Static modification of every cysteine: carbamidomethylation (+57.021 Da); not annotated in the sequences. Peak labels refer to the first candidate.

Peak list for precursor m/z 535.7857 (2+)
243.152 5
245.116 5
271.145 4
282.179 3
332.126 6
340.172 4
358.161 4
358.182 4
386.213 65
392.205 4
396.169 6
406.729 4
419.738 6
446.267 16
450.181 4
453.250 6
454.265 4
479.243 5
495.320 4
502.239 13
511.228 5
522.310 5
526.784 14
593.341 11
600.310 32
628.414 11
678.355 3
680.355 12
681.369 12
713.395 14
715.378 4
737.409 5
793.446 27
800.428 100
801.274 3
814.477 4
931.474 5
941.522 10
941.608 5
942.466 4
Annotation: {"386.213": "y(3) +PNR", "600.310": "y(5) +VD", "713.395": "y(6) +I", "800.428": "y(7) +S", "931.474": "y(8) +M", "271.145": "b(2) +[+26.0157]-IM", "358.182": "b(3) +S", "392.205": "y(7)-NH3++", "340.172": "b(3)-H2O", "453.250": "b(4)-H2O", "243.152": "a(2)", "526.784": "parent-H2O++"}
ID: [+26.0157]-IMSIVDPNR [fairly high]
Modified residues: an acetaldehyde adduct on the N-terminus; Monoisotopic mass: 1069.5590 Da; Mass error: -2.0 ppm; Share of listed intensity explained: 56%

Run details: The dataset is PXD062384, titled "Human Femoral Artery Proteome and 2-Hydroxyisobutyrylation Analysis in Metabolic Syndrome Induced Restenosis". Organism(s): Homo sapiens. The digestion used trypsin. The mass spectrometer was timsTOF Pro. Peaks come from MaxQuant's processed lists, in which most multiply charged fragments are given as 1+.